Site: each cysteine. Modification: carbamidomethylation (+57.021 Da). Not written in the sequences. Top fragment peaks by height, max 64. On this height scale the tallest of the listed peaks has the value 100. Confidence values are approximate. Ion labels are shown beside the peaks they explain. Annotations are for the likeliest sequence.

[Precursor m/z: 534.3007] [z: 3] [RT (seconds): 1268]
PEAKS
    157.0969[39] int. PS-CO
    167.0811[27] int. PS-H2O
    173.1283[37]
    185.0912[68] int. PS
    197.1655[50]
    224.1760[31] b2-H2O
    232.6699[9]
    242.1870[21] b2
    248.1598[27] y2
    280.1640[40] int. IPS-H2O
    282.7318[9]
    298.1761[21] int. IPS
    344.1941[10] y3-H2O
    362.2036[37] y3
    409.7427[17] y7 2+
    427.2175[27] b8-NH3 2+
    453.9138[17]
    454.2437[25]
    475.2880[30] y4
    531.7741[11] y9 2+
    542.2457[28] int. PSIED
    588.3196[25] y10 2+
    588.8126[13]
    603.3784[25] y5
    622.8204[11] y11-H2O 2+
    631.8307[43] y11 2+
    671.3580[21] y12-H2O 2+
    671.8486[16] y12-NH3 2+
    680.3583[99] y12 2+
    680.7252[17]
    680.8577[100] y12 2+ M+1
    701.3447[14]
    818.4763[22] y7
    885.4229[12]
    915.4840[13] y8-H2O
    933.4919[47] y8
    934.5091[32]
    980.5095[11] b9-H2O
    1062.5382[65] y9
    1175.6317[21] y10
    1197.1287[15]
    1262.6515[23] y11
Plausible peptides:
1. KIPSIEDSQKINTK (confidence 0.99)
Modified residues: none
Chemical formula: C69H121N19O24
Precursor mass error: -1.8 ppm
Cleavages seen: 10 of 13
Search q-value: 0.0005
Stretches of unproven order: K1-I2, S8-Q9, T13-K14

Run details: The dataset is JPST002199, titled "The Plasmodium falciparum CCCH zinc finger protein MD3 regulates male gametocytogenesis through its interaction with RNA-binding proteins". Recorded for this sample: organism: Plasmodium falciparum. The peptides result from digestion with trypsin. MS/MS fragmentation: HCD.